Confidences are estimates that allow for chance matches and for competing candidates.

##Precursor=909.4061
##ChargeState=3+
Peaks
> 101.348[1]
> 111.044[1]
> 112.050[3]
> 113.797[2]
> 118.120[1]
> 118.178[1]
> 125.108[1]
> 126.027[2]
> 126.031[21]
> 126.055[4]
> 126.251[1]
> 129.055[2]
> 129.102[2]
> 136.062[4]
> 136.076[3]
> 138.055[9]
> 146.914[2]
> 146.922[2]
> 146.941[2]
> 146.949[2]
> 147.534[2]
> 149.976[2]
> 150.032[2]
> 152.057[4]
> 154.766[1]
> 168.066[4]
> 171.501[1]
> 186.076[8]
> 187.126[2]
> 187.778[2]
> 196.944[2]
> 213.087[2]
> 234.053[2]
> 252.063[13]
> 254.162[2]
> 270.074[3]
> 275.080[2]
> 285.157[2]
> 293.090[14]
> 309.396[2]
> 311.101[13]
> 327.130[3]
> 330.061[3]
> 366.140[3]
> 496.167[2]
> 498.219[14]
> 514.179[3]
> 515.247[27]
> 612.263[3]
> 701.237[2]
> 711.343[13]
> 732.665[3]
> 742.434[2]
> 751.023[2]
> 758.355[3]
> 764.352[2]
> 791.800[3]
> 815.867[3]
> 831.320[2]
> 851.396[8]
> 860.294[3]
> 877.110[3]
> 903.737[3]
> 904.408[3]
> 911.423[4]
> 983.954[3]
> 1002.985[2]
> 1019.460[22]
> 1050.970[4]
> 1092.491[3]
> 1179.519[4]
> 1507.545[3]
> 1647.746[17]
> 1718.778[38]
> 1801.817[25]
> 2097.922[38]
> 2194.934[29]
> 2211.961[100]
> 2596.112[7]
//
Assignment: RPNVEN[+0.9840]GNHPTSQTNATYDNPDNGL
Estimated probability: 0.75
Alternative assignments: RPN[+0.9840]VENGNHPTSQTNATYDNPDNGL (confidence 0.15)
Taxon: Exaiptasia diaphana
Precursor neutral mass: 2725.196 Da
Fragment matches (first sequence):
- imm Y, 136.076
- int. PD, 213.087
- b2, 254.162
- y3-H2O, 285.157
- int. DNP, 327.130
- y5-NH3, 498.219
- y5, 515.247
- y6-NH3, 612.263
- b6, 711.343
- b14-H2O(2+), 758.355
- b15-NH3(2+), 815.867
- precursor-NH3(3+), 903.737
- b9, 1019.460
- b15, 1647.746
- b16, 1718.778
- b17-H2O, 1801.817
- b19, 2097.922
- b20-NH3, 2194.934
- b20, 2211.961

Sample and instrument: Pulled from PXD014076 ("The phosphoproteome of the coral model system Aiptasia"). Organism(s): Exaiptasia diaphana. Sample conditions: material: whole anemones; extract: TiO2 phosphopeptide enrichment after high pH fractionation. The enzyme used for digestion was trypsin. Processing: isotope clusters collapsed and converted to charge 1; other peaks left as measured.